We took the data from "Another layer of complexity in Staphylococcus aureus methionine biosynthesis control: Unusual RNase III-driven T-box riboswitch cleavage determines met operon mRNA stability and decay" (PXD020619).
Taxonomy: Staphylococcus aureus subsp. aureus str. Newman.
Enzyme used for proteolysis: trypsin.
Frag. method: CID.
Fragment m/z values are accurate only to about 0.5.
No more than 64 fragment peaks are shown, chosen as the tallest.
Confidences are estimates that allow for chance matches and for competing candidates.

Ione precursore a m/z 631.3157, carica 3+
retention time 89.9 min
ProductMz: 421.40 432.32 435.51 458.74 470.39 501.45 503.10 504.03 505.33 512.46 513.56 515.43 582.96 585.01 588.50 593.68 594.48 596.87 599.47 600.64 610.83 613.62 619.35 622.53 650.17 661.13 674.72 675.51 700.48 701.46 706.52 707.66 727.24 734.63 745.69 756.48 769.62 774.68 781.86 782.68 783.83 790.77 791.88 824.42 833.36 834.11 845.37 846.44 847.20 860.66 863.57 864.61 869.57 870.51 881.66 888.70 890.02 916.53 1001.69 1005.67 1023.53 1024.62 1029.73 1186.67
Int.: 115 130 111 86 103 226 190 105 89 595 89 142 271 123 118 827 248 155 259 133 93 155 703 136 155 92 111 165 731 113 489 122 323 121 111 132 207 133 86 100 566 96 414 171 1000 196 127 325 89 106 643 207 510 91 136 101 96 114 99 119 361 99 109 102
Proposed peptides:
1. IK(+8)DDILYC(cam)YTEDSIK(+8) [99%]
Formula: C71[13C]12H130N14[15N]4O29S | Theoretical neutral mass: 1890.9256 Da | Error: -0.2 ppm | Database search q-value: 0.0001 | From protein: UPF0738 protein NWMN_0875 (NWMN_0875, A6QFL5) | Taxon: Staphylococcus aureus | Precursor neutral mass: 1890.925 Da | Residues whose order the peaks leave open: K2-L6, S13-K15
Fragment ions: y7^2 432.32, b7^2 435.51, y4 470.39, y8^2 512.46, b8^2 515.43, y9^2 or y14^3 593.68, b9^2 596.87, y5 599.47, y5 iso1 600.64, y6 700.48, y6 iso1 701.46, b6 706.52, b6 iso1 707.66, b12^2 769.62, b14-H2O^2 860.66, y7 863.57, y7 iso1 864.61, b7 or b14^2 869.57, y14^2 890.02, y8 1023.53, y8 iso1 1024.62, y9 1186.67